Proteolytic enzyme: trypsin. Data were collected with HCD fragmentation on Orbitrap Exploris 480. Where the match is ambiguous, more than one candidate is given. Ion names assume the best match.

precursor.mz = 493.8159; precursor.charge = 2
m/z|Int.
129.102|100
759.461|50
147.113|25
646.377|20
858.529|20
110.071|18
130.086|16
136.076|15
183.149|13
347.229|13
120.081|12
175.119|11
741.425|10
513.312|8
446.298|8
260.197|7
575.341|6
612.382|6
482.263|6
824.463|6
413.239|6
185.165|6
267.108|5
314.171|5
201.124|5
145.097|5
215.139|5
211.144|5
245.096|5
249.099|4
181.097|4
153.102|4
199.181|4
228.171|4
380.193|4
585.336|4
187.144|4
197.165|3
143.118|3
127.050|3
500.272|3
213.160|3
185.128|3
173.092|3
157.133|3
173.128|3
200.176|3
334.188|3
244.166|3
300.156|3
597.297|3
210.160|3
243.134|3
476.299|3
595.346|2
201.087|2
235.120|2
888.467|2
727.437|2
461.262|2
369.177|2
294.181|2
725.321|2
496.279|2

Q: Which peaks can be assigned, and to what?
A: y1 147.113, y2 260.197, y3 347.229, y4 446.298, y5 575.341, y6 646.377, y7 759.461, y8 858.529, b2 228.171, b7 727.437, y1-H2O 129.102, y1-NH3 130.086, y4-NH3++ 215.139, b2-H2O 210.160, b2-NH3 211.144, a2 200.176, AEV internal 300.156, IAE internal 314.171, VIAE internal 413.239

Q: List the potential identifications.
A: KVIAEVSLK
Posterior probability: 99%

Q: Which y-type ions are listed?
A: y1, y2, y3, y4, y5, y6, y7 and y8.

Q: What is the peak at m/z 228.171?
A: That's b2 at m/z 228.171, in other words the first 2 residues (KV), charge 1+.